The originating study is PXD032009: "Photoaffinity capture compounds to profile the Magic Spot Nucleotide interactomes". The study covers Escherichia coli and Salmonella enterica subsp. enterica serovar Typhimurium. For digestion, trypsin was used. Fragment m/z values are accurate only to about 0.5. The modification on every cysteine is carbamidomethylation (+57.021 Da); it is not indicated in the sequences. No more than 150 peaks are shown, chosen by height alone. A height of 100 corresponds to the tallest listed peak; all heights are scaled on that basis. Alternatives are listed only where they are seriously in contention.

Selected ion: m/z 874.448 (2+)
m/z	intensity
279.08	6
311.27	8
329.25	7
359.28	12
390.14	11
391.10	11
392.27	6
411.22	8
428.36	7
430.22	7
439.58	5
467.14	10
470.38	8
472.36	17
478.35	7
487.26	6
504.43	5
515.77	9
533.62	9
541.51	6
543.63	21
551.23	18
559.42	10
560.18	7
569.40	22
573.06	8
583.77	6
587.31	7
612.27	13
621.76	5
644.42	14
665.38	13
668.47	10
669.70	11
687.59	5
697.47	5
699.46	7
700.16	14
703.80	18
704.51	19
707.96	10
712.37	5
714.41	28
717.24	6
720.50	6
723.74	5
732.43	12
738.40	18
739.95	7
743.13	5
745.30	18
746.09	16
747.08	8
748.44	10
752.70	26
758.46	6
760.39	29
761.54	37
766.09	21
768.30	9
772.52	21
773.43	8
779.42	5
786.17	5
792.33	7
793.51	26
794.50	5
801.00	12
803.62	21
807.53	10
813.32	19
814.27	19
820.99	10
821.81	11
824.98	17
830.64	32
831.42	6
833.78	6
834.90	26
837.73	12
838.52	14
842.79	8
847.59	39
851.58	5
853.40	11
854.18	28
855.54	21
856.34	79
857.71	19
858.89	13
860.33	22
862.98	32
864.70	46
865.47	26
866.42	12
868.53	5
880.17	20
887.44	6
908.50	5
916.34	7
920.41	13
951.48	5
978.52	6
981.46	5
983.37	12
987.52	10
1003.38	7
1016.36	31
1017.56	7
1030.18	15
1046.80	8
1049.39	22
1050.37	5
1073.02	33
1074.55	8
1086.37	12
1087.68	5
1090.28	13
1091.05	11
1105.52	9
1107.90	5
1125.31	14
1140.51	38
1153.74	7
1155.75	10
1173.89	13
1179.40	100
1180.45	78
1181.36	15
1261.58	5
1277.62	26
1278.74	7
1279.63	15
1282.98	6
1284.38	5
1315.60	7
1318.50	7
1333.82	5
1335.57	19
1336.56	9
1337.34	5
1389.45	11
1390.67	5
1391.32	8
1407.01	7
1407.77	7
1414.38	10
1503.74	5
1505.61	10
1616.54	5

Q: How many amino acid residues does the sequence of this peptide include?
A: It has 16 residues.

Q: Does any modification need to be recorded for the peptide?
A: No, none.

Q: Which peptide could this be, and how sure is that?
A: ILDAGVYDEQGDLIAR - firm

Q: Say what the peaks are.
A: 359.28: y3 | 470.38: b5 | 472.36: y4 | 541.51: a6 | 569.40: b6 | 587.31: y5 | 644.42: y6 | 668.47: y12^2 | 714.41: b7-18 | 732.43: b7 | 761.54: y14^2 | 772.52: y7 | 773.43: y7+i | 847.59: b8 | 1016.36: y9 | 1017.56: y9+i | 1087.68: b10-17 | 1179.40: y10 | 1180.45: y10+i | 1261.58: y11-17 | 1335.57: y12 | 1336.56: y12+i | 1503.74: y14-18

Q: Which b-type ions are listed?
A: b5, b6, b7 and b8.

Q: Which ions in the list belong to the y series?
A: y3, y4, y5, y6, y7, y9, y10, y12 and y14.

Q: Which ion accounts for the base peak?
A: m/z 1179.40 = y10; the last 10 residues (YDEQGDLIAR), charge 1+.